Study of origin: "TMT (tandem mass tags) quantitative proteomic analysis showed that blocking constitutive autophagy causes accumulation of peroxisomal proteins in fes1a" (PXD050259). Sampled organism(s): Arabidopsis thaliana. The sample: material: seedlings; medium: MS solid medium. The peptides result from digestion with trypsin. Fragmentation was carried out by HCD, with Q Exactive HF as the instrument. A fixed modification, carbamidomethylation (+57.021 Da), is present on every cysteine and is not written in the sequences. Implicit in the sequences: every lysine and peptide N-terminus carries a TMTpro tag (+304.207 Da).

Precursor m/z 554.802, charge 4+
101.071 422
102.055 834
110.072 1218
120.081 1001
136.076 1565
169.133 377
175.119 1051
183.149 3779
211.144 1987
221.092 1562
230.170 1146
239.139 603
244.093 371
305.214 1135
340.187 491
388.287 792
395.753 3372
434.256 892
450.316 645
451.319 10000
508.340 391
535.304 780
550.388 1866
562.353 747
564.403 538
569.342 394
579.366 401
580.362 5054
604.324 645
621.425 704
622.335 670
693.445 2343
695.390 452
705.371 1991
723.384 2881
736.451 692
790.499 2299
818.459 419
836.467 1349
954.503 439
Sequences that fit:
  ETSTIVGDGSTQDAVK: almost certain
Calculated mass: 2215.1829 Da
Cleavages seen: 9 of 15
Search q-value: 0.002
Source protein: Chaperonin 60 subunit beta 1, chloroplastic (CPN60B1, P21240)
Protein positions: 382-397
Observed mass: 2215.179 Da
Stretches of unproven order: V6-Q12
Fragment ions: 451.319 is y1; 723.384 is b4; 705.371 is b4-H2O; 550.388 is y2; 836.467 is b5; 305.214 is whole tag; 434.256 is b1; 102.055 is imm. E; 535.304 is b2; 621.425 is y3; 736.451 is y4; 622.335 is b3; 604.324 is b3-H2O; 695.390 is a4; 101.071 is imm. Q; 818.459 is b5-H2O